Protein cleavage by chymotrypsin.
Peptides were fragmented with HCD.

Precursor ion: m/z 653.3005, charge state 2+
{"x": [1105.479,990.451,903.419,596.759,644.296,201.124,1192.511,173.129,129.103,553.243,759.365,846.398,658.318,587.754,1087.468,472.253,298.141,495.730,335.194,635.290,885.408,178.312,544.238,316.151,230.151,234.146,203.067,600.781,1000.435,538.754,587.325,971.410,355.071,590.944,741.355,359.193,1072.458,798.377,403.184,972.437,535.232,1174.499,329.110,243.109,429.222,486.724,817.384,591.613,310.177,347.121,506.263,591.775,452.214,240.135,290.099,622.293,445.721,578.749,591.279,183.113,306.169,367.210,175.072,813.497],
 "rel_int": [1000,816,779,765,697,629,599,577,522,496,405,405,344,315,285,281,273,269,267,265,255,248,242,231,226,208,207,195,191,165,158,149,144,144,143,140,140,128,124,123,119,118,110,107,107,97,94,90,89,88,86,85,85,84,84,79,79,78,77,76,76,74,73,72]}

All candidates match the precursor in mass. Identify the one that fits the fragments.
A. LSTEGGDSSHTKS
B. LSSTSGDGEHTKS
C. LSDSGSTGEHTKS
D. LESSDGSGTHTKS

C

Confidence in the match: 0.99
Assigned peaks:
* 173.129 = a2
* 175.072 = int(SD-CO)
* 183.113 = b2-H2O
* 201.124 = b2
* 203.067 = int(SD)
* 230.151 = int(TK)
* 234.146 = y2
* 290.099 = int(SDS)
* 298.141 = b3-H2O
* 316.151 = b3
* 335.194 = y3
* 347.121 = int(SDSG)
* 367.210 = int(HTK)
* 403.184 = b4
* 452.214 = y9^2
* 472.253 = y4
* 486.724 = y10-H2O^2
* 495.730 = y10^2
* 544.238 = y11-H2O^2
* 553.243 = y11^2
* 587.754 = y12-H2O^2
* 591.775 = b12-H2O^2
* 596.759 = y12^2
* 600.781 = b12^2
* 644.296 = precursor-H2O^2
* 658.318 = y6
* 741.355 = y7-H2O
* 759.365 = y7
* 846.398 = y8
* 885.408 = y9-H2O
* 903.419 = y9
* 971.410 = b10
* 972.437 = y10-H2O
* 990.451 = y10
* 1072.458 = b11
* 1087.468 = y11-H2O
* 1105.479 = y11
* 1174.499 = y12-H2O
* 1192.511 = y12